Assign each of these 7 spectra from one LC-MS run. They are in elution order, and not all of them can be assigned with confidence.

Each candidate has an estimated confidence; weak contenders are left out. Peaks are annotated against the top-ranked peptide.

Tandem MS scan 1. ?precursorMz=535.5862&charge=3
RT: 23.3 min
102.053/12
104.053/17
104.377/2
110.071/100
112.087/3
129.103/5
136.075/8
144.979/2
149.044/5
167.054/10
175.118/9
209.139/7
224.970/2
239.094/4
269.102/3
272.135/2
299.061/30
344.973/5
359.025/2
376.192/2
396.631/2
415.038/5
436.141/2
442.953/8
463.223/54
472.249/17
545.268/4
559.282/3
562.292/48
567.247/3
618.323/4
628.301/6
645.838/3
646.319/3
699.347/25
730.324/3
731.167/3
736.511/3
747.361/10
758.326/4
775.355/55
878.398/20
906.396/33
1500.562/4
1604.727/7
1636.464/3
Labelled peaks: 175.12 is y1+ +R; 376.19 is y3+ +SN; 463.22 is y4+ +S; 562.29 is y5+ +V; 699.35 is y6+ +H; 567.25 is y10++; 472.25 is b4+; 559.28 is b5+ +S; 646.32 is b6+ +S; 775.36 is b7+ +E; 906.40 is b8+ +M; 272.14 is y2-NH3+; 545.27 is y5-NH3+; 628.30 is b6-H2O+; 758.33 is b7-NH3+; 747.36 is a7+; 878.40 is a8+; 1604.73 is precursor+; 102.05 is imm. E; 104.05 is imm. M; 110.07 is imm. H; 112.09 is imm. R-NH3
Interpretation: RLSDSSEMHVSSNR
How sure: 99%

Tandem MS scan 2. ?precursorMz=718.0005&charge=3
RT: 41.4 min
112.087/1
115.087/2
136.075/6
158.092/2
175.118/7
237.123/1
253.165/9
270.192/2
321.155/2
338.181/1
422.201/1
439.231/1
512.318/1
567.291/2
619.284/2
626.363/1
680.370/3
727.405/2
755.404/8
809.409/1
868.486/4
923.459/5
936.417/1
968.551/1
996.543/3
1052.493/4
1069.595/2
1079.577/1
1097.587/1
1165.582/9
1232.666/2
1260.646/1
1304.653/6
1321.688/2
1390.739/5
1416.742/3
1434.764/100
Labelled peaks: no ion series assigned
Interpretation: no reliable match

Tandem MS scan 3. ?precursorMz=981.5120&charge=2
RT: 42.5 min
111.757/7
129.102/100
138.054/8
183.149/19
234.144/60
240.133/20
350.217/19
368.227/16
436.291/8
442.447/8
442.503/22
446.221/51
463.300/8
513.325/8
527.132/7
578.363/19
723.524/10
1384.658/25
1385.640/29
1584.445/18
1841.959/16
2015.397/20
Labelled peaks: 234.14 is y2+ +SK; 446.22 is y4+ +PD; 1384.66 is y12+; 240.13 is b2+ +[Gln->pyro-Glu]-QK; 368.23 is b3+ +K; 578.36 is b5+ +PI; 129.10 is y1-H2O+; 350.22 is b3-H2O+; 436.29 is internal KPIP
Interpretation: [Gln->pyro-Glu]-QKKPIPEEENLNLPDSK
How sure: 90%

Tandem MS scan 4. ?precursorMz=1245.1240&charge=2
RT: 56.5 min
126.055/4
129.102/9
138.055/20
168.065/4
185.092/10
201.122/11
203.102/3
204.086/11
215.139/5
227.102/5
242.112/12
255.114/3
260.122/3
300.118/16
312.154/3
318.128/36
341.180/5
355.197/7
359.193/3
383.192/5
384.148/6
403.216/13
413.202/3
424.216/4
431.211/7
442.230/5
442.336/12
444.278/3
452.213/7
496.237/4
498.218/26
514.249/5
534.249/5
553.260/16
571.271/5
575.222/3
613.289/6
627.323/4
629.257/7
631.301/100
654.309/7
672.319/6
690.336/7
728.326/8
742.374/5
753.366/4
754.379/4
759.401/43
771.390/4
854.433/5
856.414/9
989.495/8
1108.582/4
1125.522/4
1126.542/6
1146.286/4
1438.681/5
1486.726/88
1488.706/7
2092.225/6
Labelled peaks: 534.25 is y5+; 631.30 is y6+ +P; 759.40 is y7+ +K; 989.50 is y9+ +MV; 1486.73 is y14+; 203.10 is b2+ +TT; 318.13 is b3+ +D; 431.21 is b4+ +I; 690.34 is b7+ +TGT; 129.10 is y1-H2O+; 613.29 is y6-H2O+; 742.37 is y7-NH3+; 185.09 is b2-H2O+; 300.12 is b3-H2O+; 413.20 is b4-H2O+; 514.25 is b5-H2O+; 571.27 is b6-H2O+; 672.32 is b7-H2O+; 771.39 is b8-H2O+; 403.22 is a4+; 201.12 is internal TV; 215.14 is internal IT; 227.10 is internal PE; 242.11 is internal TGT-H2O; 260.12 is internal TGT; 359.19 is internal TGTV; 383.19 is internal PEGV; 384.15 is internal PGDN; 498.22 is internal PEGVD; 629.26 is internal PEGVDM
Interpretation: TTDITGTVTLPEGVDMVKPGDNTK
How sure: 90%

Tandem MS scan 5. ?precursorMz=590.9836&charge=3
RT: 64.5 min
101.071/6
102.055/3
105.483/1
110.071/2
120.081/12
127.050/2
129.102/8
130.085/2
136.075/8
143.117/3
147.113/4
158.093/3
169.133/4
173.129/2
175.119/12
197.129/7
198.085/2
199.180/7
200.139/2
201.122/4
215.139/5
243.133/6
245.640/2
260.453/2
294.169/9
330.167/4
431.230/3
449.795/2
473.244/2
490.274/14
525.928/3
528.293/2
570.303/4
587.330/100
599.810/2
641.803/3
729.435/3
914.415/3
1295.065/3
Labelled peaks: 175.12 is y1+ +R; 490.27 is y4+ +PAF; 245.64 is y4++; 587.33 is y5+ +P; 294.17 is y5++; 243.13 is b2+ +IE; 158.09 is y1-NH3+; 473.24 is y4-NH3+; 570.30 is y5-NH3+; 215.14 is a2+; 101.07 is imm. Q; 102.06 is imm. E; 120.08 is imm. F
Interpretation: IEQSGASGLLIDPPAFR
How sure: 90%

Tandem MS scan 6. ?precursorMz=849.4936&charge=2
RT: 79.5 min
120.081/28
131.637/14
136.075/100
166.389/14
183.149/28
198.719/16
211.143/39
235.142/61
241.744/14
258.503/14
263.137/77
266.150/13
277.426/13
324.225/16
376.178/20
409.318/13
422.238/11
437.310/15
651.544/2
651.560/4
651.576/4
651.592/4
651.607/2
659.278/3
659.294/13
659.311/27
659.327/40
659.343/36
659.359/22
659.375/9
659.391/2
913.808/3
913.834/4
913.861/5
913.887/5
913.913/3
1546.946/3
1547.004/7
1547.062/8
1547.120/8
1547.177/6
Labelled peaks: no ion series assigned
Interpretation: no peptide assigned

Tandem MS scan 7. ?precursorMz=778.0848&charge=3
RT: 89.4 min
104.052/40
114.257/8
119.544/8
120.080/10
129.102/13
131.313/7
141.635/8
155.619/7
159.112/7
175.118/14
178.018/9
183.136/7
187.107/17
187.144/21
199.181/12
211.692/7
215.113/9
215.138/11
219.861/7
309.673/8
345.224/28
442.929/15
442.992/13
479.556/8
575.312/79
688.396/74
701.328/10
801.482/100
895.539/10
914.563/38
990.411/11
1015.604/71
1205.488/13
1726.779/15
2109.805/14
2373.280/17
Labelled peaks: 175.12 is y1+ +R; 345.22 is y3+ +IG; 575.31 is y5+ +TE; 688.40 is y6+ +L; 801.48 is y7+ +L; 914.56 is y8+ +I; 1015.60 is y9+ +T; 187.11 is b2+ +VS; 215.11 is y2-NH3+; 701.33 is b13-NH3++; 159.11 is a2+; 187.14 is internal IT-CO; 215.14 is internal IT; 104.05 is imm. M
Interpretation: VSMDTDKIAENITILLTEIGR
How sure: 90%

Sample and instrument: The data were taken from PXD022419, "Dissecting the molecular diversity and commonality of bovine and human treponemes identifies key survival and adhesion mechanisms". Experimental condition: material: cell pellet. Peptides were produced with trypsin as the protease. Mass spectrometer: Q Exactive.